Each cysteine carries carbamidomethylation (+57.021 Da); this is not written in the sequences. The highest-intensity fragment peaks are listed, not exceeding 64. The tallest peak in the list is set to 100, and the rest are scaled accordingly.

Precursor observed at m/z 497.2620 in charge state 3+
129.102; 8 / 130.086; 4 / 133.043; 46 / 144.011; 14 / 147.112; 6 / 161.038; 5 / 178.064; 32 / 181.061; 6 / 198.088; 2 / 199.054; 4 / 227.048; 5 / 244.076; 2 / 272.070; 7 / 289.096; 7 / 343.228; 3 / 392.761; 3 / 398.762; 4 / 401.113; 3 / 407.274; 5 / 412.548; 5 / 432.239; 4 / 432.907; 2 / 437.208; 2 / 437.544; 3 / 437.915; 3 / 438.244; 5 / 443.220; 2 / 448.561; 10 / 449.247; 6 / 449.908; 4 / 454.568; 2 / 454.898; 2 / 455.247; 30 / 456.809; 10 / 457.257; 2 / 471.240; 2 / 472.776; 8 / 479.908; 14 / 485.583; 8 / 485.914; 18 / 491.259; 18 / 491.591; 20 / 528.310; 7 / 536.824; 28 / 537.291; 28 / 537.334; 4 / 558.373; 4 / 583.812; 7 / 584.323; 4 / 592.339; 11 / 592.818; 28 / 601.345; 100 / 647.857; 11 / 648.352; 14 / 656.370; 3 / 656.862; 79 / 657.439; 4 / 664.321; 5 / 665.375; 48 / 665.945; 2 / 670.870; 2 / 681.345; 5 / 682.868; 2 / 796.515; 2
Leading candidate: CQECVRVIRAAK
Probability: 99%
Competing matches: none in contention
Molecular formula: C60H108N22O18S2; Calculated mass: 1488.7653 Da; Error: -0.8 ppm; Cleavages seen: 8 of 11; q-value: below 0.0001; Protein: Ankyrin repeat domain-containing protein 17 isoform X1 (LOC113496677, A0A7E5VUF2); Protein positions: 1609-1620; Protein's organism: Trichoplusia ni
Interpreted peaks:
* 147.112 = y1
* 558.373 = y5
* 657.439 = y6
* 407.274 = y7(2+)
* 456.809 = y8(2+)
* 536.824 = y9(2+)
* 601.345 = y10(2+)
* 665.375 = y11(2+)
* 289.096 = b2
* 129.102 = y1-H2O
* 130.086 = y1-NH3
* 796.515 = y7-NH3
* 398.762 = y7-NH3(2+)
* 528.310 = y9-NH3(2+)
* 592.339 = y10-H2O(2+)
* 656.370 = y11-H2O(2+)
* 656.862 = y11-NH3(2+)
* 272.070 = b2-NH3
* 401.113 = b3-NH3
* 133.043 = a1
* 491.259 = p-H2O(3+)
* 491.591 = p-NH3(3+)

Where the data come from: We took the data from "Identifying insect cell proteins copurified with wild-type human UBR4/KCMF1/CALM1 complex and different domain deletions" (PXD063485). Sample: Trichoplusia ni. Recorded for this sample: strain: High Five cells; material: purified recombinant human UBR4/KCMF1/CALM1 complex with copurified insect proteins; extract: HisTrap affinity and size-exclusion purification. Peptides were generated by digestion with trypsin. Fragmentation was carried out by HCD, with Orbitrap Exploris 480 as the instrument.